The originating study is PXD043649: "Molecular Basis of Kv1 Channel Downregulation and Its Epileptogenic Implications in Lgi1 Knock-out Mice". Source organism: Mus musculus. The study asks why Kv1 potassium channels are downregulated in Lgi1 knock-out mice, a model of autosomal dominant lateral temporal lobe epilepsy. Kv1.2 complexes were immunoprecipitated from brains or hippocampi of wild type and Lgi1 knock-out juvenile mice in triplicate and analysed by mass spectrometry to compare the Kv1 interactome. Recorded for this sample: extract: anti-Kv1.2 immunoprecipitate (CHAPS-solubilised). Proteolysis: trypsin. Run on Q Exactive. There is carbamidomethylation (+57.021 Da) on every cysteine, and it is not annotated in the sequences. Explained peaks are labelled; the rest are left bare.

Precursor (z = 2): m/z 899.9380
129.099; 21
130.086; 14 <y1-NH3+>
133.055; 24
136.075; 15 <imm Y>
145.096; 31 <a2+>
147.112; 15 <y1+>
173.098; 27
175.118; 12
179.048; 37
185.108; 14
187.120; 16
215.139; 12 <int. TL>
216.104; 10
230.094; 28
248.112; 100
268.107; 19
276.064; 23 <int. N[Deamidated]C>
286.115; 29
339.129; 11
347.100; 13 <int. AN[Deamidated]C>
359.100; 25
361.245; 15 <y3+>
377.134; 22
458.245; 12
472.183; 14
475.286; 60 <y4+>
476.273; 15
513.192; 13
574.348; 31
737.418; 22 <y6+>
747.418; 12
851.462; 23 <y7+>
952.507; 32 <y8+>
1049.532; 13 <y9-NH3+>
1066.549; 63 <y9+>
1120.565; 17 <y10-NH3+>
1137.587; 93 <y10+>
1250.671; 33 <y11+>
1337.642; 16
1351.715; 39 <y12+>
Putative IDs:
#1 TAN[Deamidated]CTLANTNYVNITK: 65%
#2 TANCTLANTNYVNITK isolated at M+1: 30%
The extra dalton could be deamidation or an isotope peak.
Taxon: Mus musculus